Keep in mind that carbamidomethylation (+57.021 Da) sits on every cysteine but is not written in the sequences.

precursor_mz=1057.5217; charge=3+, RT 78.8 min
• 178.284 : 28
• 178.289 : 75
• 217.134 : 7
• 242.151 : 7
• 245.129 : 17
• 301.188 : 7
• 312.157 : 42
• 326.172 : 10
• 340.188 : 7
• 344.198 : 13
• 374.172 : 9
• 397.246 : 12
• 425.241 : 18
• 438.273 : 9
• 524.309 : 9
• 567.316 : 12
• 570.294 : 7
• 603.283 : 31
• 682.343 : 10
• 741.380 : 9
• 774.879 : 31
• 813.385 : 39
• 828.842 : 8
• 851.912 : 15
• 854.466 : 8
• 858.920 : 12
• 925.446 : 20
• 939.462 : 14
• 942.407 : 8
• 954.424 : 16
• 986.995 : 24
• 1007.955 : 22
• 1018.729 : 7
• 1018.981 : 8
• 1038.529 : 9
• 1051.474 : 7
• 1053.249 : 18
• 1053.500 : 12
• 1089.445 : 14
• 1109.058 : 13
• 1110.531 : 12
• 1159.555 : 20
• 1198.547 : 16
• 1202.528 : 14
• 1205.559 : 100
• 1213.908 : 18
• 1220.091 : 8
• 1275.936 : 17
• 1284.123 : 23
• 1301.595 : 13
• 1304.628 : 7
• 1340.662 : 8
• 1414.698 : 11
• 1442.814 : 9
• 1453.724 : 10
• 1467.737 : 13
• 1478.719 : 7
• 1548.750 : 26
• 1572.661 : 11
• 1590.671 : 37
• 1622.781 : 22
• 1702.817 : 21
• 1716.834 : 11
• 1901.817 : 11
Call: LQYTDEGFPFPIDVPFVPSDNPTGAYQR (probable, 90%)
Molecular formula: C147H208N34O45
Error: +12.6 ppm
Protein: Evolved beta-galactosidase subunit alpha (ebgA, P06864)
Neutral mass: 3169.543 Da
Fragment assignments:
• 178.284 : 28 <?>
• 178.289 : 75 <?>
• 217.134 : 7 <?>
• 242.151 : 7 <b2>
• 245.129 : 17 <?>
• 301.188 : 7 <?>
• 312.157 : 42 <int(DVP)>
• 326.172 : 10 <int(PID)>
• 340.188 : 7 <?>
• 344.198 : 13 <int(VPF)>
• 374.172 : 9 <?>
• 397.246 : 12 <?>
• 425.241 : 18 <int(PIDV)>
• 438.273 : 9 <?>
• 524.309 : 9 <?>
• 567.316 : 12 <?>
• 570.294 : 7 <int(PFPID)>
• 603.283 : 31 <y11^2>
• 682.343 : 10 <?>
• 741.380 : 9 <?>
• 774.879 : 31 <y14^2>
• 813.385 : 39 <?>
• 828.842 : 8 <?>
• 851.912 : 15 <?>
• 854.466 : 8 <?>
• 858.920 : 12 <?>
• 925.446 : 20 <?>
• 939.462 : 14 <?>
• 942.407 : 8 <?>
• 954.424 : 16 <b8>
• 986.995 : 24 <y18^2>
• 1007.955 : 22 <?>
• 1018.729 : 7 <?>
• 1018.981 : 8 <?>
• 1038.529 : 9 <?>
• 1051.474 : 7 <b9>
• 1053.249 : 18 <?>
• 1053.500 : 12 <?>
• 1089.445 : 14 <?>
• 1109.058 : 13 <y20^2>
• 1110.531 : 12 <?>
• 1159.555 : 20 <?>
• 1198.547 : 16 <b10>
• 1202.528 : 14 <?>
• 1205.559 : 100 <y11>
• 1213.908 : 18 <?>
• 1220.091 : 8 <?>
• 1275.936 : 17 <?>
• 1284.123 : 23 <?>
• 1301.595 : 13 <?>
• 1304.628 : 7 <y12>
• 1340.662 : 8 <?>
• 1414.698 : 11 <?>
• 1442.814 : 9 <?>
• 1453.724 : 10 <?>
• 1467.737 : 13 <?>
• 1478.719 : 7 <?>
• 1548.750 : 26 <y14>
• 1572.661 : 11 <?>
• 1590.671 : 37 <?>
• 1622.781 : 22 <b14>
• 1702.817 : 21 <b15-NH3>
• 1716.834 : 11 <?>
• 1901.817 : 11 <?>

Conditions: Species of origin: Escherichia coli. Sample details: fraction: peptide SEC fraction 6. The proteins were cleaved with trypsin. Acquired on Orbitrap Fusion Lumos with HCD.